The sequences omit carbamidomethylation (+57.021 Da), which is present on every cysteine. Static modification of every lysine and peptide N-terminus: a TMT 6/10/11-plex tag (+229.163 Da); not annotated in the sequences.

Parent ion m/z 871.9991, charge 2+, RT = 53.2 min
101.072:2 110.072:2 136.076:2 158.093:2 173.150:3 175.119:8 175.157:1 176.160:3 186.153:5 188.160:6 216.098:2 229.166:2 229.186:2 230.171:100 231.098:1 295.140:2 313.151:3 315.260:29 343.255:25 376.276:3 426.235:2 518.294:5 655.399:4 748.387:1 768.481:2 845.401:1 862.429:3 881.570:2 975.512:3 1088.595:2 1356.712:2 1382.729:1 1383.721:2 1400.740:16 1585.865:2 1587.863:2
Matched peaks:
175.119 y1
518.294 y4
748.387 y6
862.429 y7
975.512 y8
1088.595 y9
1400.740 y12
343.255 b1
655.399 b4
768.481 b5
881.570 b6
158.093 y1-17
845.401 y7-17
1382.729 y12-18
1383.721 y12-17
315.260 a1
216.098 int SQ
231.098 int TE
295.140 int PSQ-18
313.151 int PSQ
426.235 int PSQL
101.072 imm Q
230.171 tag ion
Ranked matches:
- IPSQLLNTELTER	0.99
Theoretical neutral mass: 1741.9777 Da
Explained intensity: 86%
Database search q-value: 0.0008
Source protein: Peroxidasin homolog (Pxdn, Q3UQ28)
Position in protein: 1127-1139
Stretches of unproven order: P2-Q4, T8-E9, L10-E12

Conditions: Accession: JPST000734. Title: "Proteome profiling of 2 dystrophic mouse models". The origin of the sample is Mus musculus. Conditions of this sample: strain: C57BL/6 background; material: tibialis anterior muscle; health: mixed: healthy and Duchenne muscular dystrophy models; time: 16 weeks of age; multiplexed genotypes: wild type, mdx, mdx52 (3 mice each); fraction: IEF fraction 56. Digest: trypsin. Note that the data were acquired on Q Exactive with HCD fragmentation.